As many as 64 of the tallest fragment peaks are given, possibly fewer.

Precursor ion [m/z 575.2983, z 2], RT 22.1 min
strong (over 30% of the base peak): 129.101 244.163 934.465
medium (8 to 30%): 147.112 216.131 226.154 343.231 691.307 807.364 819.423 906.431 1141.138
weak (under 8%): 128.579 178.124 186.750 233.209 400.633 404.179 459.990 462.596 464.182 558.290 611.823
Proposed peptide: SKDGQYQVPK
Est. probability: 99%
Modifications: none
Chemical formula: C50H80N14O17
Error: -0.5 ppm
Share of listed intensity explained: 77%
Bonds covered: 5 of 9
Taxon: Blautia producta
Order not shown by the fragments: S1-K2, G4-Q7
Identified fragments:
129.101 → y1-H2O
147.112 → y1
216.131 → b2
226.154 → y2-H2O
244.163 → y2
343.231 → y3
404.179 → b7²⁺
807.364 → b7
819.423 → y7
906.431 → b8
934.465 → y8

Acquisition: The sample under study is from Blautia producta ATCC 27340 = DSM 2950. These conditions combined YCFA or BHI medium, different pH values and supplements (yeast extract, short-chain fatty acids or LPS). Full proteomes and low-molecular-weight fractions (after acidic or basic depletion of large proteins) were analysed by bottom-up proteomics, and two conditions were also analysed by top-down proteomics. The sample: strain: DSM 2950; genome: CP039126; material: cells; time: exponential phase; medium: YCFA; extract: low-molecular-weight fraction, basic depletion (ACN/TEAB). Proteolysis was carried out with trypsin. Which fragmentation method? HCD.